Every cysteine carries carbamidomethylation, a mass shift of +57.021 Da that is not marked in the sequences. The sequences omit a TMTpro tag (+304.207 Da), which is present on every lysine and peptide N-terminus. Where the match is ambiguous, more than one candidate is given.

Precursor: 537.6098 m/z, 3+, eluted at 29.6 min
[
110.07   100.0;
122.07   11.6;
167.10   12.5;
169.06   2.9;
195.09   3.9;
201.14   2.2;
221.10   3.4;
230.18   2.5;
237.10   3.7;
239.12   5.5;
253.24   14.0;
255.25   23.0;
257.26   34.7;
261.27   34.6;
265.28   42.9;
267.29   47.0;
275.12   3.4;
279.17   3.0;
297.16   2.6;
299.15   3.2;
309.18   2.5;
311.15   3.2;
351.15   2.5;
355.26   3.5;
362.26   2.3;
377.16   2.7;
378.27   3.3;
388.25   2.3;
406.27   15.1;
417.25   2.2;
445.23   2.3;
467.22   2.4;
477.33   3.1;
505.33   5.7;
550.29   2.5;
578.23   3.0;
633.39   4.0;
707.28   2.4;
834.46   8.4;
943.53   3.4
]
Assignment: TVQGSGHQEHIN, probability 45%
Observed mass: 1609.808 Da
Interpreted peaks: b1 at 406.27 | b2 at 505.33 | b3 at 633.39 | b6 at 834.46 | b8^2+ at 550.29 | a1 at 378.27 | a2 at 477.33 | immonium H at 110.07

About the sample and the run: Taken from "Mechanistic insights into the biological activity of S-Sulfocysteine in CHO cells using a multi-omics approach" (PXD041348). Species sampled: Cricetulus griseus. Experimental condition: run type: fraction series; strain: CHO-K1 GS; material: cells; extract: tryptic peptides, high pH reversed-phase fraction; fraction: fraction 1. The proteins underwent trypsin digestion. Instrument: timsTOF Pro.